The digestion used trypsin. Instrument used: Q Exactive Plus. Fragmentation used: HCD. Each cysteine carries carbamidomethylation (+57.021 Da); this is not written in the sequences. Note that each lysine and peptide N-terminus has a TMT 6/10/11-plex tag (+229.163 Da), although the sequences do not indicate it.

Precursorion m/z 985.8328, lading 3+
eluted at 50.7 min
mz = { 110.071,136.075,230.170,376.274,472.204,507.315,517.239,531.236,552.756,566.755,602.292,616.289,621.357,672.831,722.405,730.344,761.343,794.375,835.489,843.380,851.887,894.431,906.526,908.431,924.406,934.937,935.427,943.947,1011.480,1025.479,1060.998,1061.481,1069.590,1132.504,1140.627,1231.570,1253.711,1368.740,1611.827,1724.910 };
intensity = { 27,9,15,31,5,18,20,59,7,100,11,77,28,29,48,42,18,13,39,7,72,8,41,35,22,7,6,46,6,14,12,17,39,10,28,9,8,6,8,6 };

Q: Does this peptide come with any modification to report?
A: No, there is none to report.

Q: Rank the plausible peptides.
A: ANCGEYHAVIDQDLAYALTNMK (99%)

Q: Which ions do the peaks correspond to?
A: H immonium at 110.071, Y immonium at 136.075, cleaved tag at 230.170, y1 at 376.274, int IDQD at 472.204, y2 at 507.315, b7^2+ at 531.236, b8^2+ at 566.755, b9^2+ at 616.289, y3 at 621.357, b10^2+ at 672.831, y4 at 722.405, b11^2+ at 730.344, b5 at 761.343, b12^2+ at 794.375, y5 at 835.489, b13-NH3^2+ at 843.380, b13^2+ at 851.887, y6 at 906.526, b14^2+ at 908.431, b6 at 924.406, b15-H2O^2+ at 934.937, b15-NH3^2+ at 935.427, b15^2+ at 943.947, b16^2+ at 1025.479, b17^2+ at 1060.998, y7 at 1069.590, b8 at 1132.504, y8 at 1140.627, b9 at 1231.570, y9 at 1253.711, y10 at 1368.740, y12 at 1611.827, y13 at 1724.910

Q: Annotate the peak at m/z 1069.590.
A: m/z: 1069.590 | Ion: y7 | Description: the last 7 residues (YALTNMK), charge 1+

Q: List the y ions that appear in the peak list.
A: y1, y2, y3, y4, y5, y6, y7, y8, y9, y10, y12 and y13.